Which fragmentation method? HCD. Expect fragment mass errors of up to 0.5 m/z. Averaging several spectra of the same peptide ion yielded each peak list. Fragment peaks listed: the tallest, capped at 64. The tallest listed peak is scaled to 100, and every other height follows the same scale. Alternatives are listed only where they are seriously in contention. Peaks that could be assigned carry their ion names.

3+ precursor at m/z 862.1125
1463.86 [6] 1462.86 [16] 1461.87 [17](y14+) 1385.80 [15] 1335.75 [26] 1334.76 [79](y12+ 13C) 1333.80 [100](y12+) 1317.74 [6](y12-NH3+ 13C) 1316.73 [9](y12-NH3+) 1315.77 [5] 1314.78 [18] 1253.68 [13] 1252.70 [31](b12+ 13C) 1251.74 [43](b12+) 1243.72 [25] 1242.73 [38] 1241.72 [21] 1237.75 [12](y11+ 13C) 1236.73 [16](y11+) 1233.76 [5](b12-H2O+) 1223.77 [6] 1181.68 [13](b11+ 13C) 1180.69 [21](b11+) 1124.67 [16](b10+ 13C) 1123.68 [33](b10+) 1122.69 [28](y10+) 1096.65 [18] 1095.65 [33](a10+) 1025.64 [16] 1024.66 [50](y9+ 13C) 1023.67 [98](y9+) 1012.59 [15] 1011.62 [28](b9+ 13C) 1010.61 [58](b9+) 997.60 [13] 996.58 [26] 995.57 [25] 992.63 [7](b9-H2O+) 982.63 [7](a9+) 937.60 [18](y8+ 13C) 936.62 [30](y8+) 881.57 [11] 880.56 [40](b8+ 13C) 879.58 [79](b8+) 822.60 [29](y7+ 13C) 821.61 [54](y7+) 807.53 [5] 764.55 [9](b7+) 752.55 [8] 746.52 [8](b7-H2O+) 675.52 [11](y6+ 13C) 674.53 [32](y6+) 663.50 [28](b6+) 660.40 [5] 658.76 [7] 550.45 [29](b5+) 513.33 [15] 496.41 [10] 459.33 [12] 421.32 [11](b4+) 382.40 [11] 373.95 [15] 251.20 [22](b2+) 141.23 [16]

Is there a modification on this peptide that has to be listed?
The answer is no.

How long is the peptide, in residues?
A total of 24 residues.

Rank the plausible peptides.
HLVAEITDMLGAPNVSDFFPALAR
Assignment confidence: 99%
Lower-ranked matches: none found

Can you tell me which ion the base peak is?
At m/z 1333.80: y12+, corresponding to the last 12 residues (PNVSDFFPALAR), charge 1+.